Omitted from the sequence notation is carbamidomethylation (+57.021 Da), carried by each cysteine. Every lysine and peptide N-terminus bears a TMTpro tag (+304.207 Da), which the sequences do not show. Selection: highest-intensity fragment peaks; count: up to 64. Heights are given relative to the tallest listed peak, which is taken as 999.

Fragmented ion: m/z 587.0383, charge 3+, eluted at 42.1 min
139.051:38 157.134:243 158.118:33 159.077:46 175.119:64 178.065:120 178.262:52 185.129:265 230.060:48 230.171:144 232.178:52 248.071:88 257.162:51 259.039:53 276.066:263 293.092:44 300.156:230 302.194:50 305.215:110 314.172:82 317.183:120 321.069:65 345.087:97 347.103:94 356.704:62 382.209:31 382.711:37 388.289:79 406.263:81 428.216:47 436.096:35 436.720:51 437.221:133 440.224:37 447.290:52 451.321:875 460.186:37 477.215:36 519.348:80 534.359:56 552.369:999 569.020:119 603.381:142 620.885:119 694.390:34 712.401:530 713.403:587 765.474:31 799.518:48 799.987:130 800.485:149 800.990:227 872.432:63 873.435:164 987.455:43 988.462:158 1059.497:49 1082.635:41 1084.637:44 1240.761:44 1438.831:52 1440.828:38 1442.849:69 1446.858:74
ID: TIPEKMK - moderate
Measured neutral mass: 1758.093 Da
Peak annotations:
139.051 38 ?
157.134 243 ?
158.118 33 ?
159.077 46 ?
175.119 64 ?
178.065 120 ?
178.262 52 ?
185.129 265 ?
230.060 48 ?
230.171 144 ?
232.178 52 ?
248.071 88 ?
257.162 51 ?
259.039 53 ?
276.066 263 ?
293.092 44 ?
300.156 230 ?
302.194 50 ?
305.215 110 whole tag
314.172 82 ?
317.183 120 ?
321.069 65 ?
345.087 97 ?
347.103 94 ?
356.704 62 ?
382.209 31 ?
382.711 37 ?
388.289 79 ?
406.263 81 b1
428.216 47 ?
436.096 35 ?
436.720 51 ?
437.221 133 ?
440.224 37 ?
447.290 52 ?
451.321 875 y1
460.186 37 ?
477.215 36 ?
519.348 80 b2
534.359 56 ?
552.369 999 ?
569.020 119 ?
603.381 142 ?
620.885 119 y5(2+)
694.390 34 ?
712.401 530 ?
713.403 587 ?
765.474 31 ?
799.518 48 ?
799.987 130 ?
800.485 149 ?
800.990 227 ?
872.432 63 ?
873.435 164 ?
987.455 43 ?
988.462 158 ?
1059.497 49 ?
1082.635 41 ?
1084.637 44 ?
1240.761 44 y5
1438.831 52 ?
1440.828 38 ?
1442.849 69 ?
1446.858 74 ?

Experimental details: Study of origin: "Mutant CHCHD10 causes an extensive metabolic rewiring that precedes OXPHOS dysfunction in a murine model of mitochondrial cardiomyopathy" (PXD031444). Origin (species): Mus musculus. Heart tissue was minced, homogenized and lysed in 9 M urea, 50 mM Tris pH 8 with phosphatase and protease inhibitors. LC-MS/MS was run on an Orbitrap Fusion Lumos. Recorded for this sample: material: heart. Digested with trypsin. Acquisition: HCD on Orbitrap Fusion Lumos.